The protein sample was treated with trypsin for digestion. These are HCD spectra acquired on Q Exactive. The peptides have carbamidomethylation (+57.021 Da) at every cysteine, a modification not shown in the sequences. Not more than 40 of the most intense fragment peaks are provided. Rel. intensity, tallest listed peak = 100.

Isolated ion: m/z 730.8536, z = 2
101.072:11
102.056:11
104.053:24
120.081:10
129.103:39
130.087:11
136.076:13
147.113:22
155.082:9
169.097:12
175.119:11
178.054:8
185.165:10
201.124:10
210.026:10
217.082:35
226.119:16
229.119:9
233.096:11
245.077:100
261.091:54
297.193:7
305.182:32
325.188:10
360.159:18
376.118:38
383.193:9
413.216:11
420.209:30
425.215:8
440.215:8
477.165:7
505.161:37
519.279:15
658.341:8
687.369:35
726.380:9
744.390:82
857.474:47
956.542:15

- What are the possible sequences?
  DEMEVIGPAVDGTK (0.99)

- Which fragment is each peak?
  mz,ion
245.077,b2
744.390,y8
261.091,int(EM)
857.474,y9
129.103,y1-H2O
376.118,b3
505.161,b4
687.369,y7
217.082,a2
305.182,y3
420.209,y4
104.053,imm. M
147.113,y1
360.159,int(MEV)
226.119,int(GPA)
956.542,y10
519.279,y5
169.097,int(PA)
233.096,int(EM-CO)
130.087,y1-NH3
102.056,imm. E
201.124,int(EV-CO)
325.188,int(GPAV)
155.082,int(GP)
726.380,y8-H2O
383.193,int(PAVD)
229.119,int(EV)
440.215,int(PAVDG)
477.165,a4

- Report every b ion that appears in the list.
  b2, b3 and b4.

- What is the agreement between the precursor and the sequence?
  The calculated m/z equals 730.8505; accordingly, the error equals +4.2 ppm.

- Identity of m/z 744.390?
  At m/z 744.390 the ion is y8, which denotes the last 8 residues (GPAVDGTK), charge 1+.